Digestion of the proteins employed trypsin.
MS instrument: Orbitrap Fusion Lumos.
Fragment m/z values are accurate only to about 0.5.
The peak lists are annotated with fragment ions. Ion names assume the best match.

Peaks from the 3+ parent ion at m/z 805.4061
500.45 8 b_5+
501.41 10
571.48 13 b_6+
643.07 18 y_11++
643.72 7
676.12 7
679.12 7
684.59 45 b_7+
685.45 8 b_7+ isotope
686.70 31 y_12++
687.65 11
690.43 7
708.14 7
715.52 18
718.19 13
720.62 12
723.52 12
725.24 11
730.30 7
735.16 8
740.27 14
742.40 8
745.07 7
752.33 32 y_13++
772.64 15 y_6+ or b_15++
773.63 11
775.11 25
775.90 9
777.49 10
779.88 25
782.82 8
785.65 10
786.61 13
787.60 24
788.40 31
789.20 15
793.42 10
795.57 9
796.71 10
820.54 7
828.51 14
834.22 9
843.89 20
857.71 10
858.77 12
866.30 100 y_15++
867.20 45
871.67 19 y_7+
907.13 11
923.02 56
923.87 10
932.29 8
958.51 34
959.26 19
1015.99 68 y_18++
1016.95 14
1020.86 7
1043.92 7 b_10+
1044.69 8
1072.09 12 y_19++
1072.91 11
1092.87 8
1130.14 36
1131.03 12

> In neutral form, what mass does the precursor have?
M = (m/z − 1.00728) × 3 = 2413.196 Da.

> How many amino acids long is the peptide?
A total of 22 residues.

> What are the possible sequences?
1) GVDLDALLDMSNDALVELFHAR: 99%

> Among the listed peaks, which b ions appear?
b5, b6, b7 and b10.

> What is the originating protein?
40S ribosomal protein S15 (SELMODRAFT_172403, D8RLJ5), residues 26 to 47.